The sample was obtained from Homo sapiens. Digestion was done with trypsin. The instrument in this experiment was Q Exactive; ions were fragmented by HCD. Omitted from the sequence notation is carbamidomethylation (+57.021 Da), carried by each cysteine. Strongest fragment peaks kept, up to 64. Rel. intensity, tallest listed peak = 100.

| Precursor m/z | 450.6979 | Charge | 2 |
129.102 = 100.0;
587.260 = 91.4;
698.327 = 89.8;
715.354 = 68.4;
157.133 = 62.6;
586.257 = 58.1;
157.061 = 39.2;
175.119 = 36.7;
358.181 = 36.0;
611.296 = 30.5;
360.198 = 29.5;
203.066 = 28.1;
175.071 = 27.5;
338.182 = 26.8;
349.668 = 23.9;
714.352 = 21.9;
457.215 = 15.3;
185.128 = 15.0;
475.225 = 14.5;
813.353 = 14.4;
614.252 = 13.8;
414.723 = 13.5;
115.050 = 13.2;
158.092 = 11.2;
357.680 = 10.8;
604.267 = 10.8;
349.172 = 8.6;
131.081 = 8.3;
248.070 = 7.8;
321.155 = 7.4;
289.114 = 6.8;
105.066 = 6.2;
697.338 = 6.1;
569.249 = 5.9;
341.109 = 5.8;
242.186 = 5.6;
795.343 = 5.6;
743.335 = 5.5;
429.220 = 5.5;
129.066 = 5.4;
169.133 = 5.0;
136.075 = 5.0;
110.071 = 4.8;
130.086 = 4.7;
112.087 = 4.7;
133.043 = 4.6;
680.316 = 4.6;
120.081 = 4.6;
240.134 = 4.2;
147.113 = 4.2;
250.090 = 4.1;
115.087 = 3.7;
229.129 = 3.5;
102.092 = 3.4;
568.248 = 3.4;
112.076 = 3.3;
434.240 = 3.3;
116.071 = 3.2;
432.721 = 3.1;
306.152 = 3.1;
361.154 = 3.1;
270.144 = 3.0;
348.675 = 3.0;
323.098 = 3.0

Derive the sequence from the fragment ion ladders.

The precursor ion at m/z 450.6979 carries charge 2+, so its neutral mass is 899.381 Da.

y ladder, read from the C-terminal end, beginning with water plus a proton (19.018):
y1 175.119: +156.101 = R
y2 338.182: +163.063 = Y
y4 611.296: +273.114 = tentatively C(+57.02) + L/I, or S + W, order unknown
y5 698.327: +87.031 = S
y6 813.353: +115.026 = D
The last y ion falls 87.04 short of MH+, which corresponds to S

So far the sequence reads SDS<gap 273.114>YR, with masses in place of the unread parts.

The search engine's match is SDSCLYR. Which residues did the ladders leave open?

273.114 = C[Carbamidomethyl]L (calculated 273.115)
Total: 899.381 Da calculated, 899.381 Da from the precursor.

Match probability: 0.95
Annotation:
| m/z | ion |
|---|---|
| 112.09 | imm R-17 |
| 133.04 | imm C(cam) |
| 136.08 | imm Y |
| 158.09 | y1-17 |
| 175.07 | a2 |
| 175.12 | y1 |
| 203.07 | b2 |
| 306.15 | y4^2 |
| 321.16 | y2-17 |
| 338.18 | y2 |
| 349.67 | y5^2 |
| 361.15 | internal-SCL |
| 434.24 | y3-17 |
| 611.30 | y4 |
| 680.32 | y5-18 |
| 698.33 | y5 |
| 795.34 | y6-18 |
| 813.35 | y6 |